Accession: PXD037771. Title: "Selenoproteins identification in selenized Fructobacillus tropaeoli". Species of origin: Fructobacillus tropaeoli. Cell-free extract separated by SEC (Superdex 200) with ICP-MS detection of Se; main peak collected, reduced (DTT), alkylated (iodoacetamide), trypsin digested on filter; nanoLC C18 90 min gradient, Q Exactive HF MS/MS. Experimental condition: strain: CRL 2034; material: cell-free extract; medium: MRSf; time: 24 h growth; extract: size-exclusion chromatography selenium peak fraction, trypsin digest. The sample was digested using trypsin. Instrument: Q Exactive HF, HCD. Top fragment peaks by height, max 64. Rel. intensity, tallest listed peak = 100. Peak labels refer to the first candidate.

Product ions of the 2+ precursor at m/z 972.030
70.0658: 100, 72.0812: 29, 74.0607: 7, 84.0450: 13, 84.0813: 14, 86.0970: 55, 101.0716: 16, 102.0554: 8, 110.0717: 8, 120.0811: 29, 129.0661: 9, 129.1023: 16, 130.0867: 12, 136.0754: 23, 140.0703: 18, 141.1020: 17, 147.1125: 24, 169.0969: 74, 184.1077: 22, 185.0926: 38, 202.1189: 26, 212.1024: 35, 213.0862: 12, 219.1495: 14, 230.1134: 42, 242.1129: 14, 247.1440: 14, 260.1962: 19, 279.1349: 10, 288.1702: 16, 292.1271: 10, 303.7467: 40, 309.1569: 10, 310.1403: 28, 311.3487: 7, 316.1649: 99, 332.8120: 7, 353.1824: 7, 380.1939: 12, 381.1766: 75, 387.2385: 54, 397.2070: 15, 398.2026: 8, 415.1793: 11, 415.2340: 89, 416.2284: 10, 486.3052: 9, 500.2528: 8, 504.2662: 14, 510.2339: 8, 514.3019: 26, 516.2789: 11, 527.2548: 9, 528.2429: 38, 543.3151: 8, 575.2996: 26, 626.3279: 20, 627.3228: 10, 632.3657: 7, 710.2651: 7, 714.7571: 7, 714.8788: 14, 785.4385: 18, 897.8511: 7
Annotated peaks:
y1	147.1125
y2	260.1962
y4	504.2662
y5	575.2996
y7	785.4385
b2	230.1134
b4	398.2026
y1-H2O	129.1023
y1-NH3	130.0867
b2-H2O	212.1024
b2-NH3	213.0862
b3-H2O	309.1569
b3-NH3	310.1403
b4-H2O	380.1939
b4-NH3	381.1766
b5-H2O	527.2548
b5-NH3	528.2429
b6-H2O	626.3279
a1	101.0716
a2	202.1189
int PA-CO	141.1020
int PA	169.0969
int FV-CO	219.1495
int FV	247.1440
int PAF	316.1649
int PIAD	397.2070
int PAFV	415.2340
int PAFVV	514.3019
imm. P	70.0658
imm. V	72.0812
imm. T	74.0607
imm. E-H2O	84.0450
imm. K-NH3	84.0813
imm. L/I	86.0970
imm. E	102.0554
imm. F	120.0811
Matches: {"QTPAFVVSTNLPIADELK": 0.90}
Modifications: none; Monoisotopic mass: 1942.0411 Da; Backbone bonds with an ion: 7 of 17; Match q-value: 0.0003